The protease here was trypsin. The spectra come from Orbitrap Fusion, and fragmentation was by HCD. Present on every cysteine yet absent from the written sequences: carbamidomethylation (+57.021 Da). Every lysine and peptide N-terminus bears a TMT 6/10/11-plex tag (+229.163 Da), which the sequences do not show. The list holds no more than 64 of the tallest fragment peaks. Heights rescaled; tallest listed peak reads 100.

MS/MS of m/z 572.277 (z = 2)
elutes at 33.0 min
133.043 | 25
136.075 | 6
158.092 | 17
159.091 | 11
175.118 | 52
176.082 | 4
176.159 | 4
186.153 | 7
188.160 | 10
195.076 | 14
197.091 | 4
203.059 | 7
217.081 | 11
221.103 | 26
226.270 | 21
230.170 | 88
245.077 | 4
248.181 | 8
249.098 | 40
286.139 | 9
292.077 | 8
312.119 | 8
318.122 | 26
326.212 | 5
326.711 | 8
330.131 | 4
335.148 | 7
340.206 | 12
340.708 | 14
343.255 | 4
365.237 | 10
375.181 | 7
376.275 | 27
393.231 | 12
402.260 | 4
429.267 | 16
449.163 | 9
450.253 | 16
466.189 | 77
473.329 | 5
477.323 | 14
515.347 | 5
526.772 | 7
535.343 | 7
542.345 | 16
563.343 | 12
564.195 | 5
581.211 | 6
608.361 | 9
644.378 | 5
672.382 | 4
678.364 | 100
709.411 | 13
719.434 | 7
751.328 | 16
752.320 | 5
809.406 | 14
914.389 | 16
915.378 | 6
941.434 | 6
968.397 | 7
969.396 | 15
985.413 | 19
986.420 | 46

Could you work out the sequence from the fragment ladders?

Precursor (2+) at m/z 572.277: neutral mass 1142.539 Da.

The y ions, taken from the C-terminus, build up from water plus a proton (19.018):
y1 175.118: +156.100 = R
y2 335.148: +160.030 = C(+57.02)
y3 466.189: +131.041 = M
y4 581.211: +115.022 = a mass that would fit D
y6 751.328: +170.117 = maybe A + V, or G + L/I; order not shown
What remains between the final y ion and the whole peptide (MH+)? 392.22 = Y with the terminal +229.16

From the N-terminus, the b series, with one proton (1.007) as its origin:
b1 393.231: +392.224 = Y with the terminal +229.16
b2 450.253: +57.022 = G
b3 563.343: +113.090 = L/I
b4 678.364: +115.021 = a mass that would fit D
b5 809.406: +131.042 = M
Delta mass, final b ion to full peptide (MH+ minus water): 316.13 = maybe C(+57.02) + R; order not shown

So far the sequence reads YGL<115.021>MCR, with masses in place of the unread parts. Any L could be I.

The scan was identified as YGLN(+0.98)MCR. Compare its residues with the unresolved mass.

- N(+0.98): calculated 115.027, observed 115.021
Its calculated mass is 1142.542 Da, and the precursor gives 1142.539.

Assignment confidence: 99%
Interpreted peaks: C(cam) immonium (133.04) | Y immonium (136.08) | y1-17 (158.09) | y1 (175.12) | cleaved tag (230.17) | internal GLN(+0.98) (286.14) | y2-17 (318.12) | y2 (335.15) | a1 (365.24) | b1 (393.23) | y3-17 (449.16) | b2 (450.25) | y3 (466.19) | a3 (535.34) | b3 (563.34) | y4-17 (564.20) | y4 (581.21) | b4 (678.36) | y6 (751.33) | b5 (809.41)